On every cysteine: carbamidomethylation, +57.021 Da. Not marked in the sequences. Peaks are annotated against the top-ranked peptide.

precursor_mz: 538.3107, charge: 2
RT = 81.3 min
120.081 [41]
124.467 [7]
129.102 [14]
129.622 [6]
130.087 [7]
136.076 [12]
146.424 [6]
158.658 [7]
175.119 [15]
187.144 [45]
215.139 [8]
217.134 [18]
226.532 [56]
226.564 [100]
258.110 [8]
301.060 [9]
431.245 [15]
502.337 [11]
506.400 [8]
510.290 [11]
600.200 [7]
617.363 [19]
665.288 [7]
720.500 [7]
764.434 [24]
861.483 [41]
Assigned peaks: 120.081 is imm F, 175.119 is y1, 187.144 is a2, 215.139 is b2, 431.245 is y7^2+, 502.337 is y4, 617.363 is y5, 764.434 is y6, 861.483 is y7
ID: TLPFDLTLR
Confidence: 99%
Not ruled out: -
Modified residues: none; Chemical formula: C50H82N12O14; Precursor error: -0.5 ppm; Explained intensity: 43%; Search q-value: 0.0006; Neutral mass: 1074.607 Da; Residues whose order the peaks leave open: T1-L2, L6-L8

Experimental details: The sample analysed here came from Fomitopsis pinicola. Enzyme: trypsin. Data acquired on Orbitrap Exploris 480.